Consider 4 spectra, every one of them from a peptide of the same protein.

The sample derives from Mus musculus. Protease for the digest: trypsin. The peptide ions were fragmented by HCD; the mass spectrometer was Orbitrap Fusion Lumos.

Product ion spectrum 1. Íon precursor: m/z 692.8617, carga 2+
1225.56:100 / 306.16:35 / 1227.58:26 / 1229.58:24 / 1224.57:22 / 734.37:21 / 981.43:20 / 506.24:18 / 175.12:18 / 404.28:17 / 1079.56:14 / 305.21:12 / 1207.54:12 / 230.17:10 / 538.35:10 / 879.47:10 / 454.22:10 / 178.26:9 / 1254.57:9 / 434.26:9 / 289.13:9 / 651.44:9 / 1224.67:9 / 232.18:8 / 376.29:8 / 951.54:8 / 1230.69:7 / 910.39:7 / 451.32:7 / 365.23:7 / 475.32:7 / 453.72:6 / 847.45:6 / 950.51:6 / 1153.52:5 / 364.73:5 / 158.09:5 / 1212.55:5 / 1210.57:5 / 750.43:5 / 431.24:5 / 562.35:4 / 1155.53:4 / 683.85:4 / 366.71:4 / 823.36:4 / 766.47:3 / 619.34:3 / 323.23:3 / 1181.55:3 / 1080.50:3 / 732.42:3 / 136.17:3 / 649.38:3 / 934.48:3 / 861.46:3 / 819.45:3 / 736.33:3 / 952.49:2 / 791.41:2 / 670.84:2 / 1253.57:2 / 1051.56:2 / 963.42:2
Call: (tmtpro)-VASSTEAEMR
Reliability: probable
Identified fragments: y2 at 306.16 | y9 at 981.43 | y4 at 506.24 | y1 at 175.12 | b1 at 404.28 | b8 at 1079.56 | cleaved tag at 305.21 | b6 at 879.47 | y2-17 at 289.13 | a1 at 376.29 | y8 at 910.39 | b2 at 475.32 | b7 at 950.51 | y1-17 at 158.09 | b5 at 750.43 | b3 at 562.35 | prec-18^2 at 683.85 | y7 at 823.36 | b5-18 at 732.42 | b4 at 649.38 | b6-18 at 861.46 | y6 at 736.33 | a8 at 1051.56 | y9-18 at 963.42

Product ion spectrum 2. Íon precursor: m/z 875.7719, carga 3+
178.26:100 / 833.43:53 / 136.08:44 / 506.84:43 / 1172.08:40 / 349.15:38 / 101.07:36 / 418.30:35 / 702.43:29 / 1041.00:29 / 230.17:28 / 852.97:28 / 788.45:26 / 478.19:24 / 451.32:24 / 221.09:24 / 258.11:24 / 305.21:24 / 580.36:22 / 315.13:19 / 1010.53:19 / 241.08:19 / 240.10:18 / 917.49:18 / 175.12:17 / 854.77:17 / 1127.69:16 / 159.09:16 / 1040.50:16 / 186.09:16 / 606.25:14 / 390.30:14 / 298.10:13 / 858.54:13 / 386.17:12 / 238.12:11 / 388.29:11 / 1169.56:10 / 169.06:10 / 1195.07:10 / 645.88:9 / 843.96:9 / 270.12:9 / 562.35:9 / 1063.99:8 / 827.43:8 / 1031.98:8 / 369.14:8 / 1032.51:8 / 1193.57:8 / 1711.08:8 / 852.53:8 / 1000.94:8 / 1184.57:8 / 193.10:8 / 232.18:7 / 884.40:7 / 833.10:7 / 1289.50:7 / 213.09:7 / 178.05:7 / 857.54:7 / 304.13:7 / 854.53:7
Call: YGQEQWEEGDLYDK(tmtpro)EK(tmtpro)
Reliability: confident
Identified fragments: Imm-Y at 136.08 | y3^2 at 506.84 | b3 at 349.15 | Imm-Q at 101.07 | y6^2 at 702.43 | y9^2 at 852.97 | y8^2 at 788.45 | b4 at 478.19 | y1 at 451.32 | b2 at 221.09 | cleaved tag at 305.21 | y2 at 580.36 | internal GQE at 315.13 | y11^2 at 1010.53 | y10^2 at 917.49 | y4 at 1127.69 | Imm-W at 159.09 | b5 at 606.25 | internal QEQ at 386.17 | y5^2 at 645.88 | y9-18^2 at 843.96 | y2-18 at 562.35 | a2 at 193.10

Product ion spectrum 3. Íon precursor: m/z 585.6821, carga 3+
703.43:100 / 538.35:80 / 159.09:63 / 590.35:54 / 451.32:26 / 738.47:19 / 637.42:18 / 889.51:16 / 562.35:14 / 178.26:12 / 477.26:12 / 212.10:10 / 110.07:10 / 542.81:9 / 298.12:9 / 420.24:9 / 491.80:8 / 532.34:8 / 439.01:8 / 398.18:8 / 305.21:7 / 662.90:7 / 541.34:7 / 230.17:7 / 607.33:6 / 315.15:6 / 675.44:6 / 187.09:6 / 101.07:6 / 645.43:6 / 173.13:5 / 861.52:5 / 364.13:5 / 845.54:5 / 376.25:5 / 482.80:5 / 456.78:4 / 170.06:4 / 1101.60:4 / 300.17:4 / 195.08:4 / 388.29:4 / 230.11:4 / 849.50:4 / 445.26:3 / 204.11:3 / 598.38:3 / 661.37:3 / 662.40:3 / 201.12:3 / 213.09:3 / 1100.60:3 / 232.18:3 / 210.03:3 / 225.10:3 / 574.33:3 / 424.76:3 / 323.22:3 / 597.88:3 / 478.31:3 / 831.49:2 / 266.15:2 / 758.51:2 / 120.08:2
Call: (tmtpro)-N(deam)GILWQTVSK(tmtpro)
Reliability: confident
Identified fragments: b4 at 703.43 | y2 at 538.35 | Imm-W at 159.09 | b3 at 590.35 | y1 at 451.32 | y4 at 738.47 | y3 at 637.42 | b5 at 889.51 | a3 at 562.35 | b2 at 477.26 | internal QT-18 at 212.10 | b1 at 420.24 | cleaved tag at 305.21 | internal WQ at 315.15 | a4 at 675.44 | Imm-Q at 101.07 | internal TV-28 at 173.13 | a5 at 861.52 | b7-17 at 1101.60 | internal LW at 300.17 | internal QT at 230.11 | y5-17 at 849.50 | internal TV at 201.12 | b7-18 at 1100.60 | y5-18^2 at 424.76

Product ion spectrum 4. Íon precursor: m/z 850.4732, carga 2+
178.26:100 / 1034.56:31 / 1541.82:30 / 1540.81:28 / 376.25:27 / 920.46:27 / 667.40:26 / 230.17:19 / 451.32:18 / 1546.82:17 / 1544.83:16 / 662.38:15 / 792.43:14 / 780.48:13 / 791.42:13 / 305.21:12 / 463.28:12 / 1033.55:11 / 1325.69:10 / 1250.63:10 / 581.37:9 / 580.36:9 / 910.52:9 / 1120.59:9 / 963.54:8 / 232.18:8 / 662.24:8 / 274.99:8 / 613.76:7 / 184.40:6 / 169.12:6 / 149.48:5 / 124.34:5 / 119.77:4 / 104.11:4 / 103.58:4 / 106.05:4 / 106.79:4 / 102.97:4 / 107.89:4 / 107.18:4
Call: (tmtpro)-ASAQEEISQ(deam)K(tmtpro)
Reliability: confident
Identified fragments: b1 at 376.25 | b6 at 920.46 | y3 at 667.40 | y1 at 451.32 | b4 at 662.38 | y4 at 780.48 | b5 at 791.42 | cleaved tag at 305.21 | b2 at 463.28 | b7 at 1033.55 | y2 at 580.36 | b8 at 1120.59

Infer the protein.
Titin (Ttn, A2ASS6).